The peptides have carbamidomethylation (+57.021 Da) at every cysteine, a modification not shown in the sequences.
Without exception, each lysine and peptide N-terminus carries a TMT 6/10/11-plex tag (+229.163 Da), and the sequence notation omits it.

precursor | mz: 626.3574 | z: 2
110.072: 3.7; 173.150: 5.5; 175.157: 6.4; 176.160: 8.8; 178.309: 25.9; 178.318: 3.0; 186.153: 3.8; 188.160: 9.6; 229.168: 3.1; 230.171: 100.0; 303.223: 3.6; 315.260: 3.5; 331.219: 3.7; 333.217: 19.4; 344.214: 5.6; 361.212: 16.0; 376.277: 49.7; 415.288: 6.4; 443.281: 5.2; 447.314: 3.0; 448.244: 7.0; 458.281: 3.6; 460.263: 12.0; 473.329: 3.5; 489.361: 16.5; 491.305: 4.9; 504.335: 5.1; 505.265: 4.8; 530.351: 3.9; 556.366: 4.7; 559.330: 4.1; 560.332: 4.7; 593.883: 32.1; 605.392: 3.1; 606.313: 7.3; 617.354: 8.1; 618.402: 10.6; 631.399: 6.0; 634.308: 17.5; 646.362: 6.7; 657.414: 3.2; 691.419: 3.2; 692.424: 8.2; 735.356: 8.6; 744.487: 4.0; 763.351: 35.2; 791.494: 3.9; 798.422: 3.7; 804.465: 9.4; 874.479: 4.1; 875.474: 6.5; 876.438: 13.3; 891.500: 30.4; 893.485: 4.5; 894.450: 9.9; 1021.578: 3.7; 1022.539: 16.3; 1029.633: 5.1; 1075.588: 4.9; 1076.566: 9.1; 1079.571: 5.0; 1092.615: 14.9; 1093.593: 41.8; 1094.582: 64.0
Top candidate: MSGEELK
Match confidence: confident, 99%
Chemical formula: C48[13C]8H96N10[15N]2O17S
Precursor mass error: +4.5 ppm
Explained intensity: 47%
Bond coverage: 6 of 6
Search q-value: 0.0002
Neutral mass: 1250.700 Da
Assigned peaks:
230.171: intact tag
333.217: a1
361.212: b1
376.277: y1
448.244: b2
489.361: y2
505.265: b3
606.313: a4
617.354: parent-H2O++
618.402: y3
634.308: b4
735.356: a5
763.351: b5
804.465: y5
874.479: y6-NH3
876.438: b6
891.500: y6

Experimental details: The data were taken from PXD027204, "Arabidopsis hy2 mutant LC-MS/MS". Biological source: Arabidopsis thaliana. Experimental condition: strain: Col-4; material: seedlings; genotype: wild type; medium: half-strength Murashige and Skoog, 1% sucrose, agar; fraction: 5. Cleaved with trypsin. Instrument: Orbitrap Fusion Lumos; fragmentation: HCD.